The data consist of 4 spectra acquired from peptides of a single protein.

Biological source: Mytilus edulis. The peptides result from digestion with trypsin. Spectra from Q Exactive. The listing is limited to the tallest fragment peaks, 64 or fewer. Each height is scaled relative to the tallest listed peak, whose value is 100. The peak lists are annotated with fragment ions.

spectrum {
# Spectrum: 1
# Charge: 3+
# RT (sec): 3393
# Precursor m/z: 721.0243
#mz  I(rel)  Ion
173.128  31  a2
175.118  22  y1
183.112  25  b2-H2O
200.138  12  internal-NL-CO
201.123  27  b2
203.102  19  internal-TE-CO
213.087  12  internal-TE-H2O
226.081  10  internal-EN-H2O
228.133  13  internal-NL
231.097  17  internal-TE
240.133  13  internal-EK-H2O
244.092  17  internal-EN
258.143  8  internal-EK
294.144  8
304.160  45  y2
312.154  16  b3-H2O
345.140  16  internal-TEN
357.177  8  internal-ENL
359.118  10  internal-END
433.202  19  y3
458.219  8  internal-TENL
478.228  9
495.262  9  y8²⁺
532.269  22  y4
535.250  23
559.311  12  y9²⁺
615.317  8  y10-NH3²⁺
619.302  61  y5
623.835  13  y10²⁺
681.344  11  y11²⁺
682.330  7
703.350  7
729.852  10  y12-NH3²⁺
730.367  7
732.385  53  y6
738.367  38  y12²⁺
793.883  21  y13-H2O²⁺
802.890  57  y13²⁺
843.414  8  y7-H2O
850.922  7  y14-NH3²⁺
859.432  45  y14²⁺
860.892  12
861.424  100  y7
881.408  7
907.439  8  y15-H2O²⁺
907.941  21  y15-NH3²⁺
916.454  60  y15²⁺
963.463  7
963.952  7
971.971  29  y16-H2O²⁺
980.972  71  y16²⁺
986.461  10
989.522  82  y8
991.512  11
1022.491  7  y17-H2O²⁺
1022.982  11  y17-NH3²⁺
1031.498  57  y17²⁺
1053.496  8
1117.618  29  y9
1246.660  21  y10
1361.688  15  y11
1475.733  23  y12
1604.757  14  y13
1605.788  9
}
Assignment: VTENLENDEKKELSVEER (firm, 99%)

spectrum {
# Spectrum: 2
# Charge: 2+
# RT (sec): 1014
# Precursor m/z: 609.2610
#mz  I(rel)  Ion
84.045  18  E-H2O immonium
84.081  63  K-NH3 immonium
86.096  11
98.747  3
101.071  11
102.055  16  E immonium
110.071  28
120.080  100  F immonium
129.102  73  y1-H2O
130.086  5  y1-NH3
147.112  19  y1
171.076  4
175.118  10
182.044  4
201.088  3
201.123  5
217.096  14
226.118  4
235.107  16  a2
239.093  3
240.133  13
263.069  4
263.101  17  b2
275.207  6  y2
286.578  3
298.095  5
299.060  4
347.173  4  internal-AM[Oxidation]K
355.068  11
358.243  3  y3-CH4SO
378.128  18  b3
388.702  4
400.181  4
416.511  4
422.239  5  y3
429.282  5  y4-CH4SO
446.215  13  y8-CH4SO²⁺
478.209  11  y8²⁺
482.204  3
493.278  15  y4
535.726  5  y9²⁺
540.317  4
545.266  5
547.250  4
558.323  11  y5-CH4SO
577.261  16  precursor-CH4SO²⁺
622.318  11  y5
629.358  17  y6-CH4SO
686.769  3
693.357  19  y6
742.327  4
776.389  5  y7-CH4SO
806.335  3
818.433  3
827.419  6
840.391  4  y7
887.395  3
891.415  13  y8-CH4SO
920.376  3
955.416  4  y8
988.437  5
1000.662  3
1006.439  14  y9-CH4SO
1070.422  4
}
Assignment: FDDM[Oxidation]AEAM[Oxidation]KK (firm, 99%)

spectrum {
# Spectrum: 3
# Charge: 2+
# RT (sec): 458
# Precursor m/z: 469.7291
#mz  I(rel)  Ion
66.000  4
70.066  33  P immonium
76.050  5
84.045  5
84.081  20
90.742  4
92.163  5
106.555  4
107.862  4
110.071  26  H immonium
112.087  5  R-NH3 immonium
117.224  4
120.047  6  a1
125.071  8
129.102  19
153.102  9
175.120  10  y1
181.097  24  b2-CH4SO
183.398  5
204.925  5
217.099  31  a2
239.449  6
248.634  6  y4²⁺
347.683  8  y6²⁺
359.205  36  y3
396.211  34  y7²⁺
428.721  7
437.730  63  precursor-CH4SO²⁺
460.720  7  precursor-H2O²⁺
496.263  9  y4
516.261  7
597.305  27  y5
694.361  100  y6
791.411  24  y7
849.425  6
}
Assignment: M[Oxidation]PPTHPSR (firm, 99%)

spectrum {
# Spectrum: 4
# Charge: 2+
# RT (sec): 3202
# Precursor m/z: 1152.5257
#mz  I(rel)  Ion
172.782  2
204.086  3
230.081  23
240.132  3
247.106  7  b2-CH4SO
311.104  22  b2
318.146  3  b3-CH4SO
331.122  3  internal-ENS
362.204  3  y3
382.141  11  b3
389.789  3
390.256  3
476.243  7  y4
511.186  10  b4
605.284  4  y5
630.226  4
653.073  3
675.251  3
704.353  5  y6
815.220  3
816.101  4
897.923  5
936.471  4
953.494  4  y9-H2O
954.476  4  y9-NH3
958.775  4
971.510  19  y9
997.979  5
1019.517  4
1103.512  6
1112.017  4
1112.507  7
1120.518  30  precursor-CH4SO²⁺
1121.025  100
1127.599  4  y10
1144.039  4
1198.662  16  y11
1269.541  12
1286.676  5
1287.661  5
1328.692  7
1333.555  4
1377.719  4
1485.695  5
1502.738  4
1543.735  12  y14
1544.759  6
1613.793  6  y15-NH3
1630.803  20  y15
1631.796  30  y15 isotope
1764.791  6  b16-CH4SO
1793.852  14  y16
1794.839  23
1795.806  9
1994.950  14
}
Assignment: YM[Oxidation]AEYSSEEARPGIVENSQK (firm, 99%)

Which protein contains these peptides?
YWHAB_Q_Z (MEDL_42393, A0A8S3TGS3).

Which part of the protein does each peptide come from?
FDDMAEAMKK (22-31), VTENLENDEKKELSVEER (32-49), YMAEYSSEEARPGIVENSQK (136-155), MPPTHPSR (168-175).

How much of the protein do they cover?
Sequence coverage: 56/248 residues, 23%.